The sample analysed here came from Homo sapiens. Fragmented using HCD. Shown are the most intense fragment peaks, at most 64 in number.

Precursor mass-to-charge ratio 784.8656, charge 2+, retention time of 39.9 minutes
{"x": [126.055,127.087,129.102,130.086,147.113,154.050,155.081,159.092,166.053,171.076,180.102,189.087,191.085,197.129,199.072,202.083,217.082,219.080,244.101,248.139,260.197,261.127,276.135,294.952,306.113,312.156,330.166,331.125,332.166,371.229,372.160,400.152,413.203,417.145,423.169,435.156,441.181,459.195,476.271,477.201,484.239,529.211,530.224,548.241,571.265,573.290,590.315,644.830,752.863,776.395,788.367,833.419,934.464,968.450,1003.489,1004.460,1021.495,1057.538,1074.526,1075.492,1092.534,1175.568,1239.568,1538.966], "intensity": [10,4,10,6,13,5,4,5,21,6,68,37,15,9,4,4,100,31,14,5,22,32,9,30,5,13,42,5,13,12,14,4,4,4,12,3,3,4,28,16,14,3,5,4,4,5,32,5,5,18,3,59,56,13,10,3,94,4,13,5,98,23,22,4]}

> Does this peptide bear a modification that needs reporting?
Yes - oxidation on M4.

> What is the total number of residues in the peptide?
Residue count: 14.

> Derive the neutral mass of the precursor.
The neutral mass is 1567.717 Da, from (m/z − 1.00728) × 2.

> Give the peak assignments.
129.102 y1-H2O, 130.086 y1-NH3, 147.113 y1, 159.092 imm W, 189.087 a2, 191.085 internal-M[+15.9949]A-CO, 199.072 b2-H2O, 202.083 internal-NS, 217.082 b2, 219.080 internal-M[+15.9949]A, 260.197 y2, 261.127 internal-IM[+15.9949], 306.113 internal-M[+15.9949]AS, 312.156 b3-H2O, 330.166 b3, 331.125 internal-NSE, 332.166 internal-IM[+15.9949]A, 371.229 y3-H2O, 413.203 b4-CH4SO, 459.195 b4-H2O, 476.271 y4, 477.201 b4, 484.239 b5-CH4SO, 530.224 b5-H2O, 548.241 b5, 573.290 y5-NH3, 590.315 y5, 752.863 p-CH4SO²⁺, 776.395 y6, 833.419 y7, 934.464 y8, 1003.489 y9-H2O, 1004.460 y9-NH3, 1021.495 y9, 1074.526 y10-H2O, 1092.534 y10, 1175.568 y11-CH4SO, 1239.568 y11

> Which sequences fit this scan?
SEIM[+15.9949]ASTGWNSELK
Assignment confidence: very high, 99%

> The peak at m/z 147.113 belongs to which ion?
The peak at m/z 147.113 is y1: the last residue (K), charge 1+.

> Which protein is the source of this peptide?
Uncharacterized protein C9orf43 (C9orf43, Q8TAL5), residues 427 to 440.

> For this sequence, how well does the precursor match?
With a calculated m/z of 784.8667, the error comes to -1.4 ppm.

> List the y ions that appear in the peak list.
y1, y2, y4, y5, y6, y7, y8, y9, y10 and y11.